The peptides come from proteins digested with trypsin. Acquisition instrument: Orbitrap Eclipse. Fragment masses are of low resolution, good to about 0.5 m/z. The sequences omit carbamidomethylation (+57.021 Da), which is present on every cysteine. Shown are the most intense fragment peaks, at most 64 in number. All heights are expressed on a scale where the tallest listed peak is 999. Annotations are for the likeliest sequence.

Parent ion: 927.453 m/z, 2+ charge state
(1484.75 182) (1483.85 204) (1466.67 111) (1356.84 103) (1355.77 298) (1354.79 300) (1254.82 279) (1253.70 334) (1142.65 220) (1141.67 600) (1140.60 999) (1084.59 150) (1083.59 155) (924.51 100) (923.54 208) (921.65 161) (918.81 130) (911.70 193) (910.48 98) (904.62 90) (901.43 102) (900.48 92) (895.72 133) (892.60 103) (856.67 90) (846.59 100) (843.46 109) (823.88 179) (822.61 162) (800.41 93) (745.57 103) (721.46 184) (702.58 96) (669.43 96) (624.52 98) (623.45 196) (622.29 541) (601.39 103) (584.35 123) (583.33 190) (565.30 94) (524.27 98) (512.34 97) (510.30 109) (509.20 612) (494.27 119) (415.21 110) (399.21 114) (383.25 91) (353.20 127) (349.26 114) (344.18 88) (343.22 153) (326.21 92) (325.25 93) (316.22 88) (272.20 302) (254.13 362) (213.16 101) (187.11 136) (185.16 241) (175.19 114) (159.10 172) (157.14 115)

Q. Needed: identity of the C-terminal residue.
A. Lysine, K.

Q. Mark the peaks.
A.
y3 +SDK: 349.26
y4 +C: 509.20
y5 +I: 622.29
y6 +V: 721.46
y7 +T: 822.61
y8 +T: 923.54
y9 +C: 1083.59
y10 +G: 1140.60
y11 +L: 1253.70
y12 +T: 1354.79
y13 +E: 1483.85
b2 +LA: 185.16
b3 +S: 272.20
b6 +VET: 601.39
y13-NH3: 1466.67
b3-H2O: 254.13
b4-H2O: 353.20
b6-H2O: 583.33
a2: 157.14
a4: 343.22
prec-H2O²⁺: 918.81
y4 M+1: 510.30
y5 M+1: 623.45
y8 M+1: 924.51
y10 M+1: 1141.67
y11 M+1: 1254.82
y12 M+1: 1355.77
y13 M+1: 1484.75

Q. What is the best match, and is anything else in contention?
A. LASVETLGCTTVICSDK
Confidence: very high
Also possible: none found

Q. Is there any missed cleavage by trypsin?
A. The peptide contains none.

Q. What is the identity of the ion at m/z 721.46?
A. The ion y6 accounts for m/z 721.46: the last 6 residues (VICSDK), charge 1+.

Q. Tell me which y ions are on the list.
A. y3, y4, y5, y6, y7, y8, y9, y10, y11, y12 and y13.